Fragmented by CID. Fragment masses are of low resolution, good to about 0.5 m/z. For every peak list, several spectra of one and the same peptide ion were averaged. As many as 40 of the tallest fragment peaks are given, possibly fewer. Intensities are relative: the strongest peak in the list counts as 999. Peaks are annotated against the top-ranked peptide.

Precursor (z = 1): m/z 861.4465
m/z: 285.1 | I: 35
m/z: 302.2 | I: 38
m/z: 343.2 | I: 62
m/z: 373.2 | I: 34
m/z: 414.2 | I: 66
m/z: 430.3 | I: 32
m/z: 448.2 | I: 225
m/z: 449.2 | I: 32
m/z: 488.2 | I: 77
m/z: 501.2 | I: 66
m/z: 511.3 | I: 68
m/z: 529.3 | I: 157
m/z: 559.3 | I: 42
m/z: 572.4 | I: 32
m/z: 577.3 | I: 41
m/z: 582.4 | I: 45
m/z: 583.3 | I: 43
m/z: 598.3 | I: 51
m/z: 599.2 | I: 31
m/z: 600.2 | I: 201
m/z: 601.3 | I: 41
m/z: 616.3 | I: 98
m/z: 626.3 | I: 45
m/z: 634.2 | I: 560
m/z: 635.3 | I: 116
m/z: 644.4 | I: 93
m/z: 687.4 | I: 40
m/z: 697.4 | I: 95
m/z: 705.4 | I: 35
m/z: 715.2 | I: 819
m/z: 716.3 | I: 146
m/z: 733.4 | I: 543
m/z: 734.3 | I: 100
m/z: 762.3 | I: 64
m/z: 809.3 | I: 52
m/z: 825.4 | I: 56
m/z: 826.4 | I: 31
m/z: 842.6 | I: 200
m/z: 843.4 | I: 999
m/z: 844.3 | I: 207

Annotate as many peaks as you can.
843.4 parent-H2O; 715.2 b6; 634.2 y5; 448.2 y3; 600.2 b5; 716.3 b6 13C; 635.3 y5 13C; 616.3 y5-H2O; 697.4 b6-H2O; 762.3 y6; 601.3 b5 13C; 449.2 y3 13C

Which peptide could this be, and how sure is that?
VKGEWDK - 99%

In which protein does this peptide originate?
Acid stress chaperone HdeA (hdeA, P0AES9), residues 99 to 105.

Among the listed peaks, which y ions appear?
y3, y5 and y6.